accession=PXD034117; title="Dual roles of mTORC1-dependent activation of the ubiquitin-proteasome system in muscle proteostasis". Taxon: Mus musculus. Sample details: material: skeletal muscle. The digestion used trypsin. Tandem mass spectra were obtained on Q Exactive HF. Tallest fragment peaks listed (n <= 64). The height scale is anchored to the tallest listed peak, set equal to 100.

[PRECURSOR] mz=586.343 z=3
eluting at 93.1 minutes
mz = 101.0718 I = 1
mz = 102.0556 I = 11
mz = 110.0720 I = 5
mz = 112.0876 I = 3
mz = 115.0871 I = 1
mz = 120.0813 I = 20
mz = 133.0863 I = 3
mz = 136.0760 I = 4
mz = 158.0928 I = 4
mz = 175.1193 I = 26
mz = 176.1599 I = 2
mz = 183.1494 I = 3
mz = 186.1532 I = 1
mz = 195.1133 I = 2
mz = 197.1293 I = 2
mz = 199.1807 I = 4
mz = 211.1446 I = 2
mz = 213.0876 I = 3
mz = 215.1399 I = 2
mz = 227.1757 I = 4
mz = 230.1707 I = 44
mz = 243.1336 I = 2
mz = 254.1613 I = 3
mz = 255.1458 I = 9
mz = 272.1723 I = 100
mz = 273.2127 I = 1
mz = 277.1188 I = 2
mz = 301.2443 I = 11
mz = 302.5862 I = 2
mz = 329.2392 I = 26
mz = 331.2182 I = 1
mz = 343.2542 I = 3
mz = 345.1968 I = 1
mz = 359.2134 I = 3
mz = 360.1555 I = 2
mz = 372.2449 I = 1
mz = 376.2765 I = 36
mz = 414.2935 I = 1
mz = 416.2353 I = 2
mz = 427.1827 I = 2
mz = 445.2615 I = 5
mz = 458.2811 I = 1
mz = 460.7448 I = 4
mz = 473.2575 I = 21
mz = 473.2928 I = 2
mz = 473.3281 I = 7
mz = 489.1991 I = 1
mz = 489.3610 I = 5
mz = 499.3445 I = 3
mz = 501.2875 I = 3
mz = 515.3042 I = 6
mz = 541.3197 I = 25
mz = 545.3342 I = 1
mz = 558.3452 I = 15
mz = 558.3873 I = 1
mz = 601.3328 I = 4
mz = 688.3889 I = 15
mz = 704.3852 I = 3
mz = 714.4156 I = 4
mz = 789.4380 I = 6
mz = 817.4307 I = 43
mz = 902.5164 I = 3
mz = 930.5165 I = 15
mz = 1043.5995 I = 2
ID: [+229.1629]-VPDFELLLLTDPR (firm, 99%)
Chemical formula: C79[13C]4H134N17[15N]O23 | Monoisotopic mass: 1755.9974 Da | Intensity explained: 72% | Bonds covered: 9 of 12 | Source protein: Myozenin-2 (Myoz2, Q9JJW5) | Precursor neutral mass: 1756.007 Da | Stretches of unproven order: P2-D3, L9-D11
Annotation: y(2) at 272.1723; whole tag at 230.1707; b(5) at 817.4307; y(1) at 175.1193; b(1) at 329.2392; b(3) at 541.3197; Imm-F at 120.0813; b(6) at 930.5165; b(4) at 688.3889; a(1) at 301.2443; Imm-E at 102.0556; y(2)-NH3 at 255.1458; a(5) at 789.4380; LL internal at 227.1757; y(1)-NH3 at 158.0928; LL-CO internal at 199.1807; y(5) at 601.3328; y(6) at 714.4156; a(6) at 902.5164; y(2)-H2O at 254.1613; Imm-R-NH3 at 112.0876; PD internal at 213.0876; LT internal at 215.1399; PDF internal at 360.1555; FE internal at 277.1188; b(7) at 1043.5995; EL internal at 243.1336; LT-H2O internal at 197.1293; PDFE internal at 489.1991